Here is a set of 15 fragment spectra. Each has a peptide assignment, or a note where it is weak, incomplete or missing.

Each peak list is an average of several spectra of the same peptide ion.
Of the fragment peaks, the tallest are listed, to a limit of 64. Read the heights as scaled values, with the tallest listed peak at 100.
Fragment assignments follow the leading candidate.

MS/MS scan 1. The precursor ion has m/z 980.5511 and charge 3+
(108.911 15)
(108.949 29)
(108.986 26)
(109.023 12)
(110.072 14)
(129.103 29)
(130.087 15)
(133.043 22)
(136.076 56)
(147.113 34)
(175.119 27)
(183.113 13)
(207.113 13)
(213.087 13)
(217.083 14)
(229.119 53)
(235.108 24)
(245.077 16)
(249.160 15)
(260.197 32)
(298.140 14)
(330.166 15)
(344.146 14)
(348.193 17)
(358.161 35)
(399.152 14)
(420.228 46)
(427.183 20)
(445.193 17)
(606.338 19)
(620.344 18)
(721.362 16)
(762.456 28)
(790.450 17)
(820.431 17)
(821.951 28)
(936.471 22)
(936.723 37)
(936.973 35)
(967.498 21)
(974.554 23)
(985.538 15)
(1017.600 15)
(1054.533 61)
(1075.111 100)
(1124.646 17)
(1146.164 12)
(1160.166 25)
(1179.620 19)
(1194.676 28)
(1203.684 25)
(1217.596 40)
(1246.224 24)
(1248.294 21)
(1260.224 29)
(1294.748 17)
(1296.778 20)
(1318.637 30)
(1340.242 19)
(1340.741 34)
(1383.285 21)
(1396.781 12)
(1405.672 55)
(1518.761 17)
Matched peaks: {"129.103": "y1-H2O", "130.087": "y1-NH3", "133.043": "immonium C(cam)", "136.076": "immonium Y", "147.113": "y1", "260.197": "y2", "420.228": "y3", "620.344": "y5", "762.456": "b14++", "790.450": "y7", "974.554": "p-H2O+++", "1296.778": "b12", "1340.741": "b25++"}
ID: RVPLGVIGVIYEARPN[Deamidated]VTVDVASLC[Carbamidomethyl]LK
Chance of being right: 0.90

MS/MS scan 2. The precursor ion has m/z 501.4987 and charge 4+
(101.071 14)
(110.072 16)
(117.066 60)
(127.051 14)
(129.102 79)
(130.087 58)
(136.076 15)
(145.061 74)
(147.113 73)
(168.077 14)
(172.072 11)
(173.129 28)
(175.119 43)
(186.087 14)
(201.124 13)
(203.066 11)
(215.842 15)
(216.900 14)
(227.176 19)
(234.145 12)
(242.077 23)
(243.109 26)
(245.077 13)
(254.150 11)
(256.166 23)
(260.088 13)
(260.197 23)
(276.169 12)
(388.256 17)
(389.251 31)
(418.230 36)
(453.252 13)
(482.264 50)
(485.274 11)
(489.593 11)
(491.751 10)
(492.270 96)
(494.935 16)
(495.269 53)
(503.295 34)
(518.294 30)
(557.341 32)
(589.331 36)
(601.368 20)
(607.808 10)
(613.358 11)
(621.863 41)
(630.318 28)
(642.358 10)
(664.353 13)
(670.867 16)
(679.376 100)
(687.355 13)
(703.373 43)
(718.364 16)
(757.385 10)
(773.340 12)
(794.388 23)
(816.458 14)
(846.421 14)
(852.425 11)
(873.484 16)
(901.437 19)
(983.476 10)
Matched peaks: {"101.071": "immonium Q", "110.072": "immonium H", "117.066": "a2", "127.051": "b2-H2O", "136.076": "immonium Y", "145.061": "b2", "175.119": "y1", "630.318": "y9++", "718.364": "y5", "794.388": "y12++", "846.421": "y6", "983.476": "y7"}
ID: SGASLNDVYLHQHDKYR
Chance of being right: 0.90

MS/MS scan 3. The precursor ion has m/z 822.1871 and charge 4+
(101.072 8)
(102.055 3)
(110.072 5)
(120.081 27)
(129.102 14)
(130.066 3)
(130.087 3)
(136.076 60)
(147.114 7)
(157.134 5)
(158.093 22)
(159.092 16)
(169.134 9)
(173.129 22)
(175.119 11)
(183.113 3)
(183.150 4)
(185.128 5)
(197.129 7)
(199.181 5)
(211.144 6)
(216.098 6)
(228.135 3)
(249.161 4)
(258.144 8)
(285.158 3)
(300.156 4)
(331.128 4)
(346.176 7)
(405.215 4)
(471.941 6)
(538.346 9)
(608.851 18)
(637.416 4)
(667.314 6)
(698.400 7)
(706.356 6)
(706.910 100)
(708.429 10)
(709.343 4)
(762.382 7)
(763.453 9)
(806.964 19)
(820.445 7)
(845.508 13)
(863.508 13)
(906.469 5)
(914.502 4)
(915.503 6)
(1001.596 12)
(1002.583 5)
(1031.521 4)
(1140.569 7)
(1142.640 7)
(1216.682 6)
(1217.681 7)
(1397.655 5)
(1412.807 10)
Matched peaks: {"101.072": "immonium Q", "110.072": "immonium H", "120.081": "immonium F", "136.076": "immonium Y", "158.093": "y1-NH3", "169.134": "PV-CO internal", "173.129": "a2", "175.119": "y1", "183.113": "b2-H2O", "183.150": "IP-CO internal", "197.129": "PV internal", "211.144": "IP internal", "216.098": "SQ internal", "258.144": "b3", "285.158": "QGV internal", "331.128": "DSQ internal", "405.215": "b4", "538.346": "y4", "608.851": "y11++", "637.416": "y5", "667.314": "b6", "698.400": "y13-NH3++", "706.910": "y13++", "762.382": "b7-H2O", "763.453": "y14++", "806.964": "y15++", "845.508": "y7", "863.508": "y16++", "1001.596": "y9", "1002.583": "y9 isotope", "1216.682": "y11", "1217.681": "y11 isotope", "1397.655": "b13", "1412.807": "y13"}
ID: SLGFFDLSSIDSQYLSIPVSQGVHAVHLLR
Chance of being right: 0.99

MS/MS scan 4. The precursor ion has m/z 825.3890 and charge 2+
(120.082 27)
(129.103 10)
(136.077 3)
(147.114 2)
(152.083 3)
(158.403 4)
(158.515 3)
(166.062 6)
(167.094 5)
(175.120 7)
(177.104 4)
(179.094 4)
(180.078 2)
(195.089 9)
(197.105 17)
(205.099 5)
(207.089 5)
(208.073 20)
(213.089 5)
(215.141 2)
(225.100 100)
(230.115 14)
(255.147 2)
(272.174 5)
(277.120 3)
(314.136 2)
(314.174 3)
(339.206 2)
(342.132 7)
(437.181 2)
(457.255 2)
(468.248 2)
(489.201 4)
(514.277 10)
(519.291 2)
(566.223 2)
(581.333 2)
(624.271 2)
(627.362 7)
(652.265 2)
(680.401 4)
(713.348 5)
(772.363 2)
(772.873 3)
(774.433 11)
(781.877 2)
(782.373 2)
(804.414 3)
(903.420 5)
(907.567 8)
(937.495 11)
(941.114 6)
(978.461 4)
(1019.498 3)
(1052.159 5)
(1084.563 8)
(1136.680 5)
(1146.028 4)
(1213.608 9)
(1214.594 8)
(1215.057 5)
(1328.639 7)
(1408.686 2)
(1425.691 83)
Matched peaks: {"120.082": "immonium F", "136.077": "immonium Y", "175.120": "y1", "197.105": "a2", "207.089": "b2-H2O", "213.089": "PD internal", "225.100": "b2", "255.147": "y2-NH3", "272.174": "y2", "277.120": "EF internal", "342.132": "PDE internal", "437.181": "b4", "457.255": "y4", "489.201": "PDEF internal", "514.277": "y5", "566.223": "b5", "627.362": "y6", "652.265": "PDEFY internal", "713.348": "y12++", "772.873": "y13-H2O++", "774.433": "y7", "781.877": "y13++", "782.373": "y13++ isotope", "937.495": "y8", "1084.563": "y9", "1213.608": "y10", "1214.594": "y10 isotope", "1328.639": "y11", "1425.691": "y12"}
ID: SHPDEFYFLGGQPR
Chance of being right: 0.99

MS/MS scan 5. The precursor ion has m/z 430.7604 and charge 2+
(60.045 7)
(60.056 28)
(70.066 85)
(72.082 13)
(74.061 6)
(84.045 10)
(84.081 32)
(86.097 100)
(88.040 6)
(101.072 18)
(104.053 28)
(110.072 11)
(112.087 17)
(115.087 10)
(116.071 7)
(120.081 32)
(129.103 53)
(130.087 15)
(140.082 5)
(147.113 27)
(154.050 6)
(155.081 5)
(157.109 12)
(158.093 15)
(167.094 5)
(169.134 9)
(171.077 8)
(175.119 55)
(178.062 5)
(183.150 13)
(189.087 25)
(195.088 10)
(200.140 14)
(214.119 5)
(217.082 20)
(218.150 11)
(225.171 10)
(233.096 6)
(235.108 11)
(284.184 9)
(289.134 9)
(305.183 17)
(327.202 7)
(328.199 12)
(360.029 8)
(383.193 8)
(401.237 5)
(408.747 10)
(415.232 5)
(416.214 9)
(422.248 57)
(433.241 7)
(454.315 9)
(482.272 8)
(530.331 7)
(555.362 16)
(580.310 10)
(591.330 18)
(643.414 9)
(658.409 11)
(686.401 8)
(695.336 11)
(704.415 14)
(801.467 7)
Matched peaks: {"74.061": "immonium T", "86.097": "immonium L/I", "104.053": "immonium M", "112.087": "immonium R-NH3", "157.109": "y1-H2O", "158.093": "y1-NH3", "175.119": "y1", "289.134": "y2-NH3", "422.248": "p-NH3++", "454.315": "b4", "555.362": "b5", "591.330": "y5", "658.409": "a6", "686.401": "b6", "704.415": "y6"}
ID: RIALTMR
Chance of being right: 0.99

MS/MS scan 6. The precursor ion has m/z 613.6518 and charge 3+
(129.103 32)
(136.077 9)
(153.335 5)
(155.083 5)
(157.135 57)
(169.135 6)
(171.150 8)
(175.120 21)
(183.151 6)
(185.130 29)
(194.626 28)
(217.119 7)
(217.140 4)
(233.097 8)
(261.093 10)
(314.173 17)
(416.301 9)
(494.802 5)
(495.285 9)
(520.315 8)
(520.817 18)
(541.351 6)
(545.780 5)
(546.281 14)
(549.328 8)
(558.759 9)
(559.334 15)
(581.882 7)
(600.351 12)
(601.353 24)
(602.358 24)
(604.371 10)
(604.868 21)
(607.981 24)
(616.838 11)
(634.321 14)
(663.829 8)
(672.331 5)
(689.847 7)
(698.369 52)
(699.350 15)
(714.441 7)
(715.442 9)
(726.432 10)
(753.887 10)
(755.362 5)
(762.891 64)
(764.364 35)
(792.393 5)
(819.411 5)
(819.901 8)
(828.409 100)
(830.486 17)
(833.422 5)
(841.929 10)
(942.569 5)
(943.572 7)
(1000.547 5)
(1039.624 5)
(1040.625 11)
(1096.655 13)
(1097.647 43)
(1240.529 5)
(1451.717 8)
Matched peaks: {"136.077": "immonium Y", "175.120": "y1", "194.626": "y3++", "541.351": "b5", "607.981": "p-NH3+++", "672.331": "y5-NH3", "699.350": "y11++", "726.432": "b7", "792.393": "y13++", "833.422": "y14-NH3++", "841.929": "y14++", "1451.717": "b12"}
ID: RVSVVGQFNYWDGRR
Chance of being right: 0.90

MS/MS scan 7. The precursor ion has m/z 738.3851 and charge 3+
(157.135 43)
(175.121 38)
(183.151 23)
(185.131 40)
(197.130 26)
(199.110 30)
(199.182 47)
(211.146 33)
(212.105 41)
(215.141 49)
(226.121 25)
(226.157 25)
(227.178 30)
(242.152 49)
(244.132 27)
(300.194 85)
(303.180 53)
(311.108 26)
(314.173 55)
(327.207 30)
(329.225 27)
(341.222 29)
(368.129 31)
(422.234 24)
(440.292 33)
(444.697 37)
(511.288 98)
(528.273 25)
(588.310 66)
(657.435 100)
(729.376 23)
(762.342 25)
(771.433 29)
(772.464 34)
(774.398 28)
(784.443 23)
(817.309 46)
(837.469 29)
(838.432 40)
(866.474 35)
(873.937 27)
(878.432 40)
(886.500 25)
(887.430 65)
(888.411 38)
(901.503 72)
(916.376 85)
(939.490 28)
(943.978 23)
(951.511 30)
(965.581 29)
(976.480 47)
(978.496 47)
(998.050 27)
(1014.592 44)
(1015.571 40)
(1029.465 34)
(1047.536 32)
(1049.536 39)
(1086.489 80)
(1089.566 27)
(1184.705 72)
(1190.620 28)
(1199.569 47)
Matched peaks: {"329.225": "y6++", "657.435": "y6", "772.464": "y7", "817.309": "b7", "901.503": "y8", "916.376": "b8", "1014.592": "y9", "1029.465": "b9", "1086.489": "b10", "1184.705": "y11", "1199.569": "b11"}
ID: SDDNRNN[Deamidated]VIGLLEDPKSVVK
Chance of being right: 0.40
Other candidates: SDDNRN[Deamidated]NVIGLLEDPKSVVK (0.25); SDDN[Deamidated]RNNVIGLLEDPKSVVK (0.25)

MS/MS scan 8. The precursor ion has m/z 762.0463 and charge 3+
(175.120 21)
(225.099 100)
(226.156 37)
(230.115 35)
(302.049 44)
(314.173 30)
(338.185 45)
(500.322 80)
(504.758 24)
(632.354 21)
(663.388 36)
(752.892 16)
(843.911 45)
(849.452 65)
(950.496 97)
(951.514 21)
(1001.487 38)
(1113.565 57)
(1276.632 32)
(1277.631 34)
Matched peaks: {"225.099": "b2", "226.156": "PK internal", "230.115": "TQ internal", "338.185": "b3", "500.322": "y4", "504.758": "b9++", "663.388": "y5", "843.911": "y14-NH3++", "849.452": "y7", "950.496": "y8", "951.514": "y8 isotope", "1113.565": "y9", "1276.632": "y10", "1277.631": "y10 isotope"}
ID: SHLKDPTTQYYTGEYPKQK
Chance of being right: 0.90

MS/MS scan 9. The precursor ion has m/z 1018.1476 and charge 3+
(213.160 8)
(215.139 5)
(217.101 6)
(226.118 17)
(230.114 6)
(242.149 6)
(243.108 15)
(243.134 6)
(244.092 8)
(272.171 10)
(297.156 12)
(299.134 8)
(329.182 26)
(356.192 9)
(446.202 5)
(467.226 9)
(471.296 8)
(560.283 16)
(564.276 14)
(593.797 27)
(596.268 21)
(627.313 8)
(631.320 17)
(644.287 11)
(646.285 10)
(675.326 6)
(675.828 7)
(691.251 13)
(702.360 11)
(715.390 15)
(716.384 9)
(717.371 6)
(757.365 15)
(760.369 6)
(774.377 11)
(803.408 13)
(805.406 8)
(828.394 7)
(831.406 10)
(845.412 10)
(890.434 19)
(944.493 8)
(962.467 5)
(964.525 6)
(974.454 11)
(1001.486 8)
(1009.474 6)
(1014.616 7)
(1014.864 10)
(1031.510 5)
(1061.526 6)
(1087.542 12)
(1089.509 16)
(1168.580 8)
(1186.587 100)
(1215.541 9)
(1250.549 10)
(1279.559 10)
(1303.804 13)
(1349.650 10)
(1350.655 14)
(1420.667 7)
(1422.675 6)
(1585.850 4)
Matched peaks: {"215.139": "EL-CO internal", "226.118": "PAG internal", "230.114": "SAA internal", "242.149": "QL internal", "243.108": "y2", "243.134": "EL internal", "297.156": "PAGA internal", "299.134": "PSN internal", "329.182": "b3", "356.192": "y3", "446.202": "PSNF internal", "560.283": "y5", "593.797": "y13++", "627.313": "b6", "631.320": "y6", "646.285": "PSNFAE internal", "675.326": "y14++", "675.828": "y14++ isotope", "702.360": "y7", "774.377": "b7", "803.408": "y8", "828.394": "b8-NH3", "845.412": "b8", "890.434": "y9", "974.454": "b9", "1087.542": "b10", "1168.580": "y13-H2O", "1186.587": "y13", "1349.650": "y14", "1350.655": "y14 isotope", "1420.667": "y15"}
ID: SQLPSNFAELNN[Deamidated]TGSAAYPAGASTAAGFLSH
Chance of being right: 0.55
Other candidates: SQLPSNFAELN[Deamidated]NTGSAAYPAGASTAAGFLSH (0.45)

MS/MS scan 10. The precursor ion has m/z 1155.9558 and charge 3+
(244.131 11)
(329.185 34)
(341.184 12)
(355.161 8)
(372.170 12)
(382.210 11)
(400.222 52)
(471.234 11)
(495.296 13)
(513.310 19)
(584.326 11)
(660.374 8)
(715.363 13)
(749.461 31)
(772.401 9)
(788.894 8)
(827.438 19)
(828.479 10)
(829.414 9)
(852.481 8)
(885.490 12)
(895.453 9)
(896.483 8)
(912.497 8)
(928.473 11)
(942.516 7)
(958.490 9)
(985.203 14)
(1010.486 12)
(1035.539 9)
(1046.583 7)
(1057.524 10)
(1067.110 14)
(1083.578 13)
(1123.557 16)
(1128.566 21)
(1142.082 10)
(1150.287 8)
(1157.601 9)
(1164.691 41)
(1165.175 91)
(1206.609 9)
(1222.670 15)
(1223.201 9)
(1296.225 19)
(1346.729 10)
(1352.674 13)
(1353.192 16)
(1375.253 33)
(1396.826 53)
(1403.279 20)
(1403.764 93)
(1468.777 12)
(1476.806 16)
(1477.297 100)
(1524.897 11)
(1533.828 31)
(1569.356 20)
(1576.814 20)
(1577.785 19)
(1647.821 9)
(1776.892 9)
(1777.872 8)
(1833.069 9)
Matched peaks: {"329.185": "b3", "382.210": "b4-H2O", "400.222": "b4", "471.234": "YGHL internal", "495.296": "b5-H2O", "513.310": "b5", "660.374": "b6", "1046.583": "y29+++", "1067.110": "y19++", "1083.578": "b20++", "1150.287": "p-NH3+++", "1165.175": "y21++", "1222.670": "y22++", "1296.225": "y23++", "1346.729": "y24++", "1375.253": "y25++", "1403.764": "y26++", "1468.777": "y27-NH3++", "1477.297": "y27++", "1533.828": "y28++", "1569.356": "y29++", "1833.069": "y17"}
ID: SLQALFGGTFDPVHYGHLKPVETLAN[Deamidated]LIGLTR
Chance of being right: 0.90

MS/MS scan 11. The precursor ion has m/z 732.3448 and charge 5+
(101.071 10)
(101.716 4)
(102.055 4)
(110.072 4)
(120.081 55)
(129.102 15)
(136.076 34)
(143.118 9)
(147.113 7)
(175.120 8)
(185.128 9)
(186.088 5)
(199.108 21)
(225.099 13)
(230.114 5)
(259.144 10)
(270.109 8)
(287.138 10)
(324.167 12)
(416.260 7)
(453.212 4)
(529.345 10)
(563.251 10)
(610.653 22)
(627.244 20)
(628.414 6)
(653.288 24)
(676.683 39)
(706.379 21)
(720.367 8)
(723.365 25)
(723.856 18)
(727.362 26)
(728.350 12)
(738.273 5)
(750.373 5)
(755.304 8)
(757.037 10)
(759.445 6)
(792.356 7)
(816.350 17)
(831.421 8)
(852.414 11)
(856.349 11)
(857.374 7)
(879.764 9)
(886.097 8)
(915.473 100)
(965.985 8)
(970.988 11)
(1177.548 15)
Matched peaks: {"101.071": "immonium Q", "102.055": "immonium E", "110.072": "immonium H", "120.081": "immonium F", "129.102": "y1-H2O", "136.076": "immonium Y", "147.113": "y1", "225.099": "b2", "270.109": "PGD internal", "287.138": "TQG internal", "324.167": "b3", "453.212": "b4", "563.251": "y5-CH4SO", "627.244": "y5", "653.288": "b6", "738.273": "y6-NH3", "755.304": "y6", "757.037": "b21+++", "792.356": "y7-CH4SO", "816.350": "b7", "856.349": "y7"}
ID: SHVEEAYPGDILGLHNHGTIQIGDTFTQGEM[Oxidation]M[Oxidation]K
Chance of being right: 0.90

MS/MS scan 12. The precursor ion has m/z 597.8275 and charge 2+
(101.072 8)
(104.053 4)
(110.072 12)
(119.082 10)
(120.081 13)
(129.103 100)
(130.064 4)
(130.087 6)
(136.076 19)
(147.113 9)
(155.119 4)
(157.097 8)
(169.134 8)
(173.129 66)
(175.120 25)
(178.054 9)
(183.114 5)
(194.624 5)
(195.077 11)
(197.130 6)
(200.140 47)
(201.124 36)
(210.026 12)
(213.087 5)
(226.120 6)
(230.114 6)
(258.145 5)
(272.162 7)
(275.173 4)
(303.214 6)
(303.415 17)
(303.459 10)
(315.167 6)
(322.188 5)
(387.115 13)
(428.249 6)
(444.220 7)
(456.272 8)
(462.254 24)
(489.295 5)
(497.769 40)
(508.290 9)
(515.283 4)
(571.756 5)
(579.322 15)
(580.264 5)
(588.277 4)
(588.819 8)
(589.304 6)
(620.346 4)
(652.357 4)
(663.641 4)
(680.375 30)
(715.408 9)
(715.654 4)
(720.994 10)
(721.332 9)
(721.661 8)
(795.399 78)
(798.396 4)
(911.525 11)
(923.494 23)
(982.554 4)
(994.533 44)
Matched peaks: {"120.081": "immonium F", "173.129": "a2", "175.120": "y1", "183.114": "b2-H2O", "200.140": "AK internal", "201.124": "b2", "258.145": "b5++", "272.162": "b3", "315.167": "AKD internal", "322.188": "y2", "428.249": "IAKD internal", "462.254": "y8++", "497.769": "y9++", "508.290": "y4", "515.283": "b5", "579.322": "y5", "588.819": "p-H2O++", "680.375": "y6", "795.399": "y7", "923.494": "y8", "994.533": "y9"}
ID: SIAKDTASVFR
Chance of being right: 0.99

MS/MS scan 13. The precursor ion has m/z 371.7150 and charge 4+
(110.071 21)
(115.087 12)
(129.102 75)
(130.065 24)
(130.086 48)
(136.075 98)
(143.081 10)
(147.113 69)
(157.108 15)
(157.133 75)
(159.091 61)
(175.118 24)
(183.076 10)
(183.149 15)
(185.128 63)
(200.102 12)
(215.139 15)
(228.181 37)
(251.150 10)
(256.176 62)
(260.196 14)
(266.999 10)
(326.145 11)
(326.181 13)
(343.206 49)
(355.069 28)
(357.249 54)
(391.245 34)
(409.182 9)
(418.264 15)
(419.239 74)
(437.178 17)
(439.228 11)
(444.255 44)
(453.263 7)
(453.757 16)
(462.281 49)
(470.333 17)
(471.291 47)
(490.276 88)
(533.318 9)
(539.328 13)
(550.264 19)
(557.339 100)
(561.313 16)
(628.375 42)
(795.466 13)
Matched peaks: {"110.071": "immonium H", "115.087": "AA-CO internal", "129.102": "y1-H2O", "130.086": "y1-NH3", "136.075": "immonium Y", "143.081": "AA internal", "147.113": "y1", "200.102": "AQ internal", "228.181": "a2", "251.150": "HL internal", "256.176": "b2", "260.196": "y2", "326.145": "STH internal", "357.249": "y3", "391.245": "a3", "419.239": "b3", "439.228": "b8++", "453.263": "y8-H2O++", "453.757": "y8-NH3++", "462.281": "a4", "470.333": "y4", "490.276": "b4", "533.318": "a5", "561.313": "b5", "795.466": "y7"}
ID: RVYAAQSTHLPLK
Chance of being right: 0.99

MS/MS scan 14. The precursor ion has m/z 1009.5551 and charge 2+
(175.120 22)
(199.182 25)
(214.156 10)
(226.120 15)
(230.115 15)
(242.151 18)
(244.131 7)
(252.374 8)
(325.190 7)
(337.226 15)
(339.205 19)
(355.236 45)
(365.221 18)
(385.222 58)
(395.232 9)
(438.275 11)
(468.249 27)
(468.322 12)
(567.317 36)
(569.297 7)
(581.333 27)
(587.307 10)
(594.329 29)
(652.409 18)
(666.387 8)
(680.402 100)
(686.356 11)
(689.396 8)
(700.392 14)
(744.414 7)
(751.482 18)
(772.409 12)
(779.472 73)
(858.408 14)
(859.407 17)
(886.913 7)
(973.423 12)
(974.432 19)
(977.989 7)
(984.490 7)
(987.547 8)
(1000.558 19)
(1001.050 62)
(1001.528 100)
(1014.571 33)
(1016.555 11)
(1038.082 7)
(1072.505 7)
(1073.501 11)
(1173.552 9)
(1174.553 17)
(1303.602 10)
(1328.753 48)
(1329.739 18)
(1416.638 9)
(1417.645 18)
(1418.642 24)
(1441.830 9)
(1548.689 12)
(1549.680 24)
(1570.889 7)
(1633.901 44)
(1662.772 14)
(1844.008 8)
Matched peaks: {"175.120": "y1", "385.222": "b3", "689.396": "y6", "1000.558": "p-H2O++", "1001.050": "p-NH3++", "1633.901": "y16", "1844.008": "b18"}
ID: RLDGIIFTGGIGENSSLIR
Chance of being right: 0.60

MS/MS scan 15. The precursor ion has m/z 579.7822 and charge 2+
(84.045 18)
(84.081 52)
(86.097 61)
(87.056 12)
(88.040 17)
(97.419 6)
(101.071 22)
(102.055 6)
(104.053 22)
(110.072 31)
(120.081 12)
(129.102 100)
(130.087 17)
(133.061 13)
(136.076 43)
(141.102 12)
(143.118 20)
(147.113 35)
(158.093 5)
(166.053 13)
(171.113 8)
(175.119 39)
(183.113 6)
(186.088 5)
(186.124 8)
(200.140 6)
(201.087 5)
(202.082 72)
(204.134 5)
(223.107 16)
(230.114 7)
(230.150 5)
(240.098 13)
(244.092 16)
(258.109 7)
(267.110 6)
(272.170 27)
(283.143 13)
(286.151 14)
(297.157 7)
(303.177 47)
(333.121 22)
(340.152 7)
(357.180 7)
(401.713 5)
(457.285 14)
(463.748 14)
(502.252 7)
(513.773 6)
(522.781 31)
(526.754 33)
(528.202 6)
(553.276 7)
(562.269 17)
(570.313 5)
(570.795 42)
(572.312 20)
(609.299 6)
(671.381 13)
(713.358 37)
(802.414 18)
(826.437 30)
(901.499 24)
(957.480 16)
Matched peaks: {"84.045": "immonium E-H2O", "84.081": "immonium K-NH3", "86.097": "immonium L/I", "87.056": "immonium N", "102.055": "immonium E", "104.053": "immonium M", "110.072": "immonium H", "129.102": "y1-H2O", "130.087": "y1-NH3", "147.113": "y1", "200.140": "y2-H2O", "202.082": "b2", "230.114": "GAT internal", "333.121": "b3", "357.180": "y7++", "713.358": "y7", "826.437": "y8", "957.480": "y9"}
ID: SNMLGATHEAK
Chance of being right: 0.90

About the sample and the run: Taxon: Escherichia coli. Precursor fragmentation: HCD.